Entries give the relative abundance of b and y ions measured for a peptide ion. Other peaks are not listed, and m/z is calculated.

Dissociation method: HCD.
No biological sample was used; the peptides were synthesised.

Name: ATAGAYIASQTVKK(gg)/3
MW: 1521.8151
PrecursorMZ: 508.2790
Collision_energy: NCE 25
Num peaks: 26
173.0921 759 b2+
261.1557 210 y1+
295.1870 30 y4++
301.1506 160 b4+
359.2163 70 y5++
372.1878 140 b5+
389.2507 370 y2+
402.7323 160 y6++
438.2509 150 y7++
488.3191 290 y3+
494.7929 240 y8++
535.2511 180 b6+
576.3246 370 y9++
589.3668 669 y4+
611.8431 260 y10++
631.8406 170 b13++
640.3539 460 y11++
648.3351 210 b7+
675.8724 999 y12++
717.4254 260 y5+
719.3723 80 b8+
726.3963 100 y13++
804.4574 739 y6+
875.4945 999 y7+
988.5786 220 y8+
1151.6418 30 y9+

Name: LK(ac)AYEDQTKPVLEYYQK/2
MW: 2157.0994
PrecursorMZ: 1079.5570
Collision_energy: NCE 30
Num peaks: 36
147.1128 80 y1+
275.1714 240 y2+
284.1969 849 b2+
355.2340 729 b3+
438.2347 320 y3+
518.2973 150 b4+
601.2980 380 y4+
647.3399 80 b5+
658.3483 20 b11++
730.3406 170 y5+
756.3907 50 y12++
762.3668 110 b6+
779.4116 60 b13++
820.9119 20 y13++
843.4247 220 y6+
860.9432 20 b14++
890.4254 70 b7+
902.4436 220 y14++
937.9622 410 y15++
942.4931 50 y7+
991.4731 120 b8+
1023.0150 170 y16++
1039.5459 999 y8+
1119.5681 90 b9+
1167.6409 220 y9+
1216.6208 20 b10+
1268.6885 200 y10+
1315.6892 60 b11+
1396.7471 120 y11+
1428.7733 60 b12+
1511.7740 180 y12+
1557.8159 90 b13+
1640.8167 140 y13+
1720.8793 30 b14+
1803.8800 100 y14+
1874.9171 160 y15+

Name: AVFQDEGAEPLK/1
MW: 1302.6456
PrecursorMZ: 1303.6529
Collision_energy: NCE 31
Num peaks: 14
147.1128 70 y1+
260.1969 150 y2+
357.2496 999 y3+
486.2922 290 y4+
557.3293 160 y5+
561.2667 80 b5+
614.3508 549 y6+
690.3093 90 b6+
743.3934 420 y7+
747.3308 100 b7+
818.3679 260 b8+
858.4203 180 y8+
947.4105 190 b9+
1133.5474 180 y10+

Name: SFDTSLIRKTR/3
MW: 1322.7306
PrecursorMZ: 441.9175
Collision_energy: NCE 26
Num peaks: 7
175.1190 10 y1+
235.1077 60 b2+
350.1347 20 b3+
437.2851 30 y7++
487.8089 150 y8++
545.3224 999 y9++
618.8566 80 y10++

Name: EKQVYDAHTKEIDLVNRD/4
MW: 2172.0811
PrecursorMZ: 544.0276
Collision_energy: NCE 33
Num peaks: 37
134.0448 40 y1+
252.1323 40 y4++
258.1448 40 b2+
290.1459 40 y2+
308.6743 40 y5++
386.2034 100 b3+
404.1888 879 y3+
447.2370 70 y11+++
470.9160 140 y12+++
485.2718 40 b4+
486.2327 30 b8++
503.2572 999 y4+
509.2584 110 y13+++
519.9230 50 b13+++
551.2986 30 y9++
557.6177 40 b14+++
563.6128 70 y14+++
596.6356 50 y15+++
600.8040 30 b10++
601.8224 110 y10++
616.3413 529 y5+
639.3218 10 y16+++
665.3253 50 b11++
670.3519 100 y11++
705.8704 90 y12++
721.8674 30 b12++
731.3682 380 y6+
763.3839 120 y13++
779.3808 50 b13++
835.9229 40 b14++
844.4523 70 y7+
844.9156 140 y14++
894.4498 30 y15++
958.4791 20 y16++
973.4949 60 y8+
1101.5898 30 y9+
1202.6376 20 y10+

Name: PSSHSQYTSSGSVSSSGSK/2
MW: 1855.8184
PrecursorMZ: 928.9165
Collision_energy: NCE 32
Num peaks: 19
185.0921 140 b2+
234.1448 150 y2+
291.1663 240 y3+
378.1983 290 y4+
409.1830 579 b4+
465.2303 360 y5+
496.2150 240 b5+
552.2624 999 y6+
624.2736 290 b6+
787.3369 270 b7+
793.3581 210 y16++
836.8741 280 y17++
880.3901 230 y18++
882.4163 180 y10+
888.3846 200 b8+
969.4484 260 y11+
1070.4960 799 y12+
1233.5593 260 y13+
1448.6499 320 y15+